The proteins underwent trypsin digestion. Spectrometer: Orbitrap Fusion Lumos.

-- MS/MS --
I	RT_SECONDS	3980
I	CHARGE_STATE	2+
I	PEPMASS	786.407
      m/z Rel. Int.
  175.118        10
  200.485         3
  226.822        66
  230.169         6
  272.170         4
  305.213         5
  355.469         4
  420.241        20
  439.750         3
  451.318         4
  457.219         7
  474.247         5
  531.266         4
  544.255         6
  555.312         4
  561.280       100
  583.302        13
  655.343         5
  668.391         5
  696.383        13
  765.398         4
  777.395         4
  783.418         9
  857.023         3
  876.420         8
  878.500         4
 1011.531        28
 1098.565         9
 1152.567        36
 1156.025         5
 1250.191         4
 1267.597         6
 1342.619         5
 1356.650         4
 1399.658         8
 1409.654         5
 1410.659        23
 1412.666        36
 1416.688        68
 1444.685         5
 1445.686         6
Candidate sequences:
1. (+304.21)-DYISIDSPMAR, 0.99
Formula: C62[13C]7H111N15[15N]2O22S
Calculated mass: 1570.7986 Da
Backbone bonds with an ion: 7 of 10
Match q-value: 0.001
Neutral mass: 1570.799 Da
Stretches of unproven order: I5-D6, P8-A10
Peak annotations: 175.118 [y(1)] | 474.247 [y(4)] | 561.280 [y(5)] | 876.420 [y(8)] | 1152.567 [y(10)] | 420.241 [b(1)] | 583.302 [b(2)] | 696.383 [b(3)] | 783.418 [b(4)] | 1011.531 [b(6)] | 1098.565 [b(7)] | 457.219 [y(4)-NH3] | 544.255 [y(5)-NH3] | 878.500 [b(5)-H2O] | 555.312 [a(2)] | 668.391 [a(3)] | 777.395 [precursor-H2O++] | 305.213 [tag ion]